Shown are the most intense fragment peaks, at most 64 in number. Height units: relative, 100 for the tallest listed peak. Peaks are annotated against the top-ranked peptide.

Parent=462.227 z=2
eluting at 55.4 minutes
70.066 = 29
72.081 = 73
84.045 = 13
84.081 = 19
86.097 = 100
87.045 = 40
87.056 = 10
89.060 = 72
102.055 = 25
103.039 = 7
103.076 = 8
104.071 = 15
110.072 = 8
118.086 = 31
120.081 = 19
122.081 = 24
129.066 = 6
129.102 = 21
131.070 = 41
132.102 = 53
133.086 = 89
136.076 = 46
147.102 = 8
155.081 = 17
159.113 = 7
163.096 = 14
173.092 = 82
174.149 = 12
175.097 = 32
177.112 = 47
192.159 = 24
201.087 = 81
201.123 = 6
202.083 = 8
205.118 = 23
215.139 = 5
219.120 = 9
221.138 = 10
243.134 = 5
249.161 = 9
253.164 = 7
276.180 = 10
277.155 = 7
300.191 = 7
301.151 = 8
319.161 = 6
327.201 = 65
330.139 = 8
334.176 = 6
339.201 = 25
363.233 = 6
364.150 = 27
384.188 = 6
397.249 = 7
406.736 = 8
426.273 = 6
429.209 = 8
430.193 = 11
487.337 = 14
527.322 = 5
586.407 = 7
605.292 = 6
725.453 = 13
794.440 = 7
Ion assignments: y1 (118.086); y2 (205.118); y3 (319.161); b2 (201.087); b3 (364.150); b6 (605.292); y3-H2O (301.151); y5-H2O (429.209); y5-NH3 (430.193); a2 (173.092); internal GANS (330.139); internal YLG (334.176); V immonium (72.081); E-H2O immonium (84.045); L/I immonium (86.097); N immonium (87.056); E immonium (102.055); Y immonium (136.076)
Best candidate: AEYLGANSV, confident
PTMs: none
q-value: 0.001
Protein match: Amidophosphoribosyltransferase (PPAT, Q06203)
Organism: Homo sapiens
Residues the ladder does not order: A1-E2, L4-A6

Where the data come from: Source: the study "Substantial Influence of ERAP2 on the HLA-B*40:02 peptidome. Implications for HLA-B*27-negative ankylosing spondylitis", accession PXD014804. Sample species: Homo sapiens. Sample details: strain: HMy2.C1R transfected with HLA-B*40:02; material: B lymphoblastoid cells; extract: HLA class I-bound peptides (W6/32 immunoaffinity, acid elution). These are peptides measured without any protease digest. Fragmentation: HCD; instrument: Q Exactive.